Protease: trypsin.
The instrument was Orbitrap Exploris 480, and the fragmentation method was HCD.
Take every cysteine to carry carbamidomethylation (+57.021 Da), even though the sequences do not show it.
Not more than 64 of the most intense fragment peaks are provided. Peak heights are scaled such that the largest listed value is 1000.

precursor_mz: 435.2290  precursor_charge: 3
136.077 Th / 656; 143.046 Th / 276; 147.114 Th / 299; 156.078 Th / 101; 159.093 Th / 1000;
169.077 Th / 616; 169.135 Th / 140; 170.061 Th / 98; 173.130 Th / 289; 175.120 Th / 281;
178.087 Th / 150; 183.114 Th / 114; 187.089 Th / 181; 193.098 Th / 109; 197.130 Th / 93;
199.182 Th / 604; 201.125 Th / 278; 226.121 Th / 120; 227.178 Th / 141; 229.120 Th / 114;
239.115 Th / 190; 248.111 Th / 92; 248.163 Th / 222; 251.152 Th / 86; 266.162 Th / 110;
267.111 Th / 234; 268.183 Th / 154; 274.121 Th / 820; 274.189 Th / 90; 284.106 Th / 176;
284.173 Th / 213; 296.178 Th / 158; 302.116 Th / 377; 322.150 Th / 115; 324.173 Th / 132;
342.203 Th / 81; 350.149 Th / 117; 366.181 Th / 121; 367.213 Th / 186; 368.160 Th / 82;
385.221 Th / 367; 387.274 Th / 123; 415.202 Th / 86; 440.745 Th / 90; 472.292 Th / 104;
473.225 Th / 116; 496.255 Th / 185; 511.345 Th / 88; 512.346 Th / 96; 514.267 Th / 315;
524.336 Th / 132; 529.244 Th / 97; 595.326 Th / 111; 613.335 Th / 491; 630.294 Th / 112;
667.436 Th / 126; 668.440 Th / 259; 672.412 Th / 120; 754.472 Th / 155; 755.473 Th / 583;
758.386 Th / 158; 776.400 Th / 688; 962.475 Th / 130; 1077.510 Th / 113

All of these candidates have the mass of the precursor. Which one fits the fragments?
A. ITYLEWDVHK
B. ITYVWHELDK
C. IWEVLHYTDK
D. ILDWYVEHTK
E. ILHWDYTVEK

Answer: D, ILDWYVEHTK.

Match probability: 99%
Assignments: {"Imm-Y": 136.077, "y1": 147.114, "Imm-W": 159.093, "a2": 199.182, "internal LD-CO": 201.125, "b2": 227.178, "internal LD": 229.120, "internal HT": 239.115, "y2": 248.163, "internal EH": 267.111, "internal DW-CO": 274.121, "internal DW": 302.116, "b3": 342.203, "internal EHT-H2O": 350.149, "internal VEH": 366.181, "y3-H2O": 367.213, "internal EHT": 368.160, "y3": 385.221, "internal LDW": 415.202, "y7-NH3++": 473.225, "y4-H2O": 496.255, "y4": 514.267, "internal YVEH": 529.244, "y5-H2O": 595.326, "y5": 613.335, "y6-H2O": 758.386, "y6": 776.400, "y7": 962.475, "y8": 1077.510}